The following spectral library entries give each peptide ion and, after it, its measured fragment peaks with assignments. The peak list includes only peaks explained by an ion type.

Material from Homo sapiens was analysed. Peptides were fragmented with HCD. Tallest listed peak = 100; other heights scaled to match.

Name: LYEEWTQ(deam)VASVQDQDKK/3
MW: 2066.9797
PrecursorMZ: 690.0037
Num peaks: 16
129.103 7 y1-H2O
136.077 74 immonium Y
159.093 8 immonium W
231.100 9 internal TQ(deam)
249.162 100 a2
275.209 19 y2
277.156 37 b2
422.156 11 internal YEE
767.390 15 y13(2+)
767.891 21 y13(2+) isotope
831.895 13 y14(2+)
896.434 46 y15(2+)
947.486 35 y8
977.966 13 y16(2+)
1018.527 61 y9
1117.591 19 y10
Reliability: 0.99

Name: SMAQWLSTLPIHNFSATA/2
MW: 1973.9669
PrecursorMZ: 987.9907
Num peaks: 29
101.071 17 immonium Q
110.071 52 immonium H
120.081 12 immonium F
159.091 30 immonium W
191.084 51 a2
191.103 18 y2
200.103 41 internal AQ
219.080 72 b2
252.110 16 internal HN
290.116 32 b3
315.145 15 internal QW
348.202 16 internal PIH
386.183 20 internal AQW
418.176 37 b4
462.245 17 internal PIHN
576.259 12 a5
586.237 17 b5-H2O
604.251 47 b5
609.312 20 internal PIHNF
696.346 16 internal PIHNFS
717.334 27 b6
747.339 43 y7
939.465 14 y9-H2O
957.476 100 y9
1070.567 25 y10
1240.623 12 y12-H2O
1258.641 66 y12
1371.723 40 y13
1557.810 28 y14
Reliability: 0.99

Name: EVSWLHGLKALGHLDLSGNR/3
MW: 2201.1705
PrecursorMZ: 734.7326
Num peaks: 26
159.091 29 immonium W
175.118 28 y1
195.087 12 internal HG
201.123 69 a2
229.118 27 b2
274.118 17 internal SW
298.136 16 b3-H2O
308.171 15 internal LHG
316.149 12 b3
433.214 25 y4
456.231 17 y8(2+)
484.219 12 b4-H2O
546.300 42 y5
661.322 83 y6
725.911 41 y14(2+)
728.729 31 prec-H2O(3+)
771.438 11 b14(2+)
774.405 77 y7
794.435 100 y15(2+)
850.980 38 y16(2+)
911.472 28 y8
968.480 66 y9
987.545 13 y18(2+)
1081.576 14 y10
1152.608 41 y11
1280.714 11 y12
Reliability: 0.99

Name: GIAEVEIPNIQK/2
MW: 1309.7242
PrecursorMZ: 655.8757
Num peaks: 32
143.119 27 a2
147.114 4 y1
171.114 31 b2
173.094 7 internal AE-CO
201.089 28 internal AE
201.125 6 internal EV-CO
212.105 7 internal PN
229.120 6 internal EV
242.152 21 b3
258.147 6 y2-NH3
275.173 6 y2
300.158 11 internal AEV
325.189 10 internal IPN
343.201 10 a4
371.195 17 b4
388.258 6 y3
429.200 7 internal AEVE
442.271 6 a5
452.254 2 b5-H2O
453.251 12 internal PNIQ
470.264 5 b5
502.303 3 y4
582.329 6 y5-NH3
599.358 100 y5
646.869 2 prec-H2O(2+)
712.441 29 y6
823.473 7 y7-H2O
841.485 53 y7
940.554 42 y8
1051.578 3 y9-H2O
1069.594 15 y9
1140.639 14 y10
Reliability: 0.99

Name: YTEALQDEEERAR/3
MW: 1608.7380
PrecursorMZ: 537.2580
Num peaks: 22
136.077 59 immonium Y
175.120 6 y1
231.100 4 internal TE
237.125 29 a2
247.110 12 b2-H2O
265.120 12 b2
302.137 5 internal TEA
376.153 4 b3-H2O
395.199 17 y6(2+)
402.261 4 y3
452.713 6 y7(2+)
507.739 4 y8-H2O(2+)
508.231 9 y8-NH3(2+)
516.743 15 y8(2+)
573.286 28 y9(2+)
608.804 60 y10(2+)
664.321 25 y11-H2O(2+)
673.326 100 y11(2+)
714.845 6 y12-H2O(2+)
723.851 65 y12(2+)
789.394 4 y6
1015.454 4 y8-NH3
Reliability: 0.99